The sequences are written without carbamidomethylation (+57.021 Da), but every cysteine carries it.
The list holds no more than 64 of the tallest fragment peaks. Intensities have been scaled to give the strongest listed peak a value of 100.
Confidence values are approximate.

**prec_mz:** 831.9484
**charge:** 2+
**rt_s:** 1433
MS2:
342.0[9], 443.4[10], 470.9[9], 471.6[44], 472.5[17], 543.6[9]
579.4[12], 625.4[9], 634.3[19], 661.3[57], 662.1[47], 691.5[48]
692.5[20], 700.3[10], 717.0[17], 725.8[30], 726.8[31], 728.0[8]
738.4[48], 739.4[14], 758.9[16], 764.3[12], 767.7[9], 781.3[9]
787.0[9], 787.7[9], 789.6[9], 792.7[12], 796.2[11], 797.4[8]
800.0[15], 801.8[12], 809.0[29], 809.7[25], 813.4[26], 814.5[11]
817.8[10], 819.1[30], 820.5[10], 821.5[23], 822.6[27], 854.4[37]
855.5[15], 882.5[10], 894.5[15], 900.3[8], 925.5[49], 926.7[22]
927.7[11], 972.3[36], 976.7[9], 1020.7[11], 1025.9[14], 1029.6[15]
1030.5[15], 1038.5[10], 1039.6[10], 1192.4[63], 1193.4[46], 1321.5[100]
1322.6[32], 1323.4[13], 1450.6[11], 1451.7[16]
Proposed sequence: IVEPWIAYGYPNLK
P(correct): 99%
Calculated mass: 1661.8817 Da
Matched intensity: 49%
Bonds covered: 8 of 13
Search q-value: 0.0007
Source protein: 60S ribosomal protein L7 (LEL_05198, A0A162IUN2)
Protein positions: 135-148
Precursor neutral mass: 1661.882 Da
Fragment annotation: 1321.5 = y11, 1192.4 = b10, 661.3 = y11^2, 925.5 = y8, 738.4 = b6, 691.5 = y6, 1193.4 = b10 isotope, 854.4 = y7, 972.3 = b8, 1322.6 = y11 isotope, 725.8 = y12^2, 692.5 = y6 isotope, 634.3 = y5, 855.5 = y7 isotope, 1029.6 = b9, 739.4 = b6 isotope, 1450.6 = y12, 1038.5 = y9, 625.4 = b5, 342.0 = b3

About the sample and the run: Cell pellets lysed in LDS buffer with bead-beating, short SDS-PAGE migration, in-gel trypsin digestion, nanoLC C18 gradient, LTQ-Orbitrap XL MS/MS. The enzyme used for digestion was trypsin. Fragment tolerance: 0.5 m/z.